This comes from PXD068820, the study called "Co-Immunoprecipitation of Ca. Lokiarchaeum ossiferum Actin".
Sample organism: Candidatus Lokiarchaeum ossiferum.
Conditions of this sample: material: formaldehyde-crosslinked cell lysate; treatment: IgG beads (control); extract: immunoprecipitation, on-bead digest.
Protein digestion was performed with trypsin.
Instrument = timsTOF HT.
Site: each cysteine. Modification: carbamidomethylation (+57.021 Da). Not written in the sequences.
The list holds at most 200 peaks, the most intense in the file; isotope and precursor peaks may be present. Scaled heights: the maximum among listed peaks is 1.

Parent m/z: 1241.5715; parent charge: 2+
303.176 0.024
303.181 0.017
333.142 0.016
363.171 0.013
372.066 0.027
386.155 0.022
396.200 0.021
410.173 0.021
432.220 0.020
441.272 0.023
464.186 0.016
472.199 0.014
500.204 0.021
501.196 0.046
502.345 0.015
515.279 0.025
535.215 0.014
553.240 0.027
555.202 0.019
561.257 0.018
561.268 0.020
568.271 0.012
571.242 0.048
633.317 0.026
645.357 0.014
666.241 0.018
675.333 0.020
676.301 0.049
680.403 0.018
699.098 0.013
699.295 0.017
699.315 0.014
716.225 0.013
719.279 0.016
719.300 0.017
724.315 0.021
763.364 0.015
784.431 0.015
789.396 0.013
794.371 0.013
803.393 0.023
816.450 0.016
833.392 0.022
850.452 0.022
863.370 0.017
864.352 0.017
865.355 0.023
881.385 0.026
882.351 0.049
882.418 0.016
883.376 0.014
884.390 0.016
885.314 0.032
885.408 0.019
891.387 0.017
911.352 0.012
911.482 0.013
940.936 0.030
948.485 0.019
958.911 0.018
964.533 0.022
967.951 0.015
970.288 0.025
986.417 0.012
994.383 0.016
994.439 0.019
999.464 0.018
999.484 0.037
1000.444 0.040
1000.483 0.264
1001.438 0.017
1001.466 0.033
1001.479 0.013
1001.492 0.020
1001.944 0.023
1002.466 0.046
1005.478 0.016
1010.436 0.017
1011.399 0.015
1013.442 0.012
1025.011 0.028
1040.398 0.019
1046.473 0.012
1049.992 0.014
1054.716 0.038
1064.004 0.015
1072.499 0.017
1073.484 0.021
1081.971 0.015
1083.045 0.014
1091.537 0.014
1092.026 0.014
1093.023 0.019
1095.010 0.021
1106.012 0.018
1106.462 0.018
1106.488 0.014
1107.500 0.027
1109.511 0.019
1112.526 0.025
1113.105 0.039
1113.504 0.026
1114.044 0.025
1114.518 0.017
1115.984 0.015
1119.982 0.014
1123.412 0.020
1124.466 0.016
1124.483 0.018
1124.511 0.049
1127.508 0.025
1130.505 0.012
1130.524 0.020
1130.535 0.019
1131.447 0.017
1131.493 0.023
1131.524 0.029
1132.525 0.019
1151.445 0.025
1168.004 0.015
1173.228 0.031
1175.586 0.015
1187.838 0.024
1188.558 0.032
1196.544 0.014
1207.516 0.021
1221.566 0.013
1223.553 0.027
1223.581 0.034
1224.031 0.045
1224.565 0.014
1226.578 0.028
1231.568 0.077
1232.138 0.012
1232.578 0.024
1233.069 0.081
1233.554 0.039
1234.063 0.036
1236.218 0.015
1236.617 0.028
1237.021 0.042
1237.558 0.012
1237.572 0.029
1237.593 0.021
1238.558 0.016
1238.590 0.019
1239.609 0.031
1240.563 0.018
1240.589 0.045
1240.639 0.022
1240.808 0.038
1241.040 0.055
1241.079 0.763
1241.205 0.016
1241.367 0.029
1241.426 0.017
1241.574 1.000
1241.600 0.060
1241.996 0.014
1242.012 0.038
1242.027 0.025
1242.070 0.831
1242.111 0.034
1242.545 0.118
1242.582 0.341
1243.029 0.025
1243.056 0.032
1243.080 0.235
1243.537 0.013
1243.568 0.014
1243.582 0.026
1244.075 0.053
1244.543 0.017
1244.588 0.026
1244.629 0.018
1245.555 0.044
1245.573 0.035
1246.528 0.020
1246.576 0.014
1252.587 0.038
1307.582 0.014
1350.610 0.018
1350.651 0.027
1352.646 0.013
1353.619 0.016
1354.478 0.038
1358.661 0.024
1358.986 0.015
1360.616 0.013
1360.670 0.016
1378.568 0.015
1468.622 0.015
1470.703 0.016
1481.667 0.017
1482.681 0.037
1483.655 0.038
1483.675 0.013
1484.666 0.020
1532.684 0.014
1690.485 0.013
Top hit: EQQNAFYEILNMPNLN[Deamidated]EEQR at M+1
Probability: 90%
Modifications: deamidation on N16 | Chemical formula: C106H161N29O38S | Calculated monoisotopic mass: 2480.1278 Da | Explained intensity: 22% | Protein: Immunoglobulin G-binding protein A (spa, P38507) | Species: Staphylococcus aureus | Observed mass: 2481.128 Da (M+1 peak)
Matched peaks:
303.176: y2 +QR
432.220: y3 +E
561.268: y4 +E
676.301: y5 +N[Deamidated]
789.396: y6 +L
1000.483: y8 +PN
1131.524: y9 +M
1245.555: y10 +N
1358.661: y11 +L
882.418: y14^2 +YEI
1112.526: y18^2
500.204: b4
571.242: b5 +A
881.385: b7 +FY
1010.436: b8 +E
1236.617: b10 +IL
1350.651: b11 +N
1481.667: b12 +M
885.408: y7-18
1113.504: y9-18
553.240: b5-18
863.370: b7-18
864.352: b7-17
1106.462: b9-17
1241.079: precursor^2
865.355: b7-17 iso1
1001.479: y8 iso1
1132.525: y9 iso1
1482.681: b12 iso1
1483.675: b12 iso2
1484.666: b12 iso3